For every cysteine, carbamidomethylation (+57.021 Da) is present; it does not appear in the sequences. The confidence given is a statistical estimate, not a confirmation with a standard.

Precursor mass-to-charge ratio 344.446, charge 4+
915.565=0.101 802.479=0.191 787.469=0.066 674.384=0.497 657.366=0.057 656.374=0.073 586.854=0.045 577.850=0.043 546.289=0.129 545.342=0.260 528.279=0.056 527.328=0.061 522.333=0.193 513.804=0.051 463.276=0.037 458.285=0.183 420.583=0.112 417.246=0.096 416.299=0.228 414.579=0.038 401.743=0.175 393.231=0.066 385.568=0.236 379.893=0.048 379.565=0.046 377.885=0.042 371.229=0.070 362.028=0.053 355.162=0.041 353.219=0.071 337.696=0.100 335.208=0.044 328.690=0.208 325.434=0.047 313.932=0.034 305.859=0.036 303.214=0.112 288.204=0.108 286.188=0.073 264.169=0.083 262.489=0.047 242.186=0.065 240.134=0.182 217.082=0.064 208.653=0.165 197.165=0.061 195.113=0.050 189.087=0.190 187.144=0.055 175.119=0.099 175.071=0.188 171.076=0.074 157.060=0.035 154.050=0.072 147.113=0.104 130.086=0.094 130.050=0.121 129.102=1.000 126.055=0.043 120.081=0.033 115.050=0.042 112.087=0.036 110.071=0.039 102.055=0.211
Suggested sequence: none found

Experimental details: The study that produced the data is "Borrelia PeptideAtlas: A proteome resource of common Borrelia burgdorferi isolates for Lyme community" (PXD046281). The specimen is from Borreliella burgdorferi. The sample: run type: fraction series; strain: B31-5A4; extract: total proteome, high pH reversed-phase fractionation; fraction: fraction 7.